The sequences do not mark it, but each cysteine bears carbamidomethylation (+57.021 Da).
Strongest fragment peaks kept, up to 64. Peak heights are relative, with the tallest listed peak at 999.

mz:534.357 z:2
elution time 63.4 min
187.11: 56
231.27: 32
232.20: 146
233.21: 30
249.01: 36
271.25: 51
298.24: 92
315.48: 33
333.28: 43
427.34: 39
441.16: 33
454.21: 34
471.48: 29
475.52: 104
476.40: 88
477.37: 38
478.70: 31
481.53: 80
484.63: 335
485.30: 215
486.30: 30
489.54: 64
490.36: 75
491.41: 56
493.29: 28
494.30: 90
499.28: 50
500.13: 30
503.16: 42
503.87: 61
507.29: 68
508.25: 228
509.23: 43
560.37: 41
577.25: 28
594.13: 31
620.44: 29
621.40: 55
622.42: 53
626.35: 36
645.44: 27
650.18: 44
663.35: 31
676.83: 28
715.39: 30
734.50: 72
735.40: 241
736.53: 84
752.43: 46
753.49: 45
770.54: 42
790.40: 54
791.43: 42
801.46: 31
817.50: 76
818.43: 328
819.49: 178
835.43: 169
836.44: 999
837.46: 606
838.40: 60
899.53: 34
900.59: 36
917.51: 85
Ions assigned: 232.20 -> b2 | 298.24 -> y2 | 333.28 -> b3 | 484.63 -> y8^2+ | 508.25 -> y4 | 509.23 -> y4 M+1 | 560.37 -> b5 | 621.40 -> y5 | 735.40 -> y6 | 736.53 -> y6 M+1 | 752.43 -> b7-H2O | 770.54 -> b7 | 818.43 -> y7-H2O | 819.49 -> y7-H2O M+1 | 836.44 -> y7 | 837.46 -> y7 M+1 | 899.53 -> b8-H2O | 900.59 -> b8-NH3 | 917.51 -> b8
Shortlist: {"VK(+4.03)TNLPIFK(+4.03)": "confident"}
Molecular formula: C51H78[2H]8N12O12
Calculated mass: 1066.6990 Da
Share of listed intensity explained: 60%
Bonds covered: 7 of 8
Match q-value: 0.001
Source protein: Sorting nexin-3 (SNX3, O60493)
Residues: 53-61
Protein's organism: Homo sapiens

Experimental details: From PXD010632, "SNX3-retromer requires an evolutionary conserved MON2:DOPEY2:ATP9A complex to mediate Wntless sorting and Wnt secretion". Species of origin: Homo sapiens. Sample details: strain: RPE-1; material: cell lysate; extract: GFP nanotrap immunoprecipitation; silac channels: GFP (light), GFP-SNX3 (medium), GFP-SNX12 (heavy). Digested with trypsin. MS instrument: LTQ Orbitrap Velos | fragmentation: CID. Expect fragment mass errors of up to 0.5 m/z.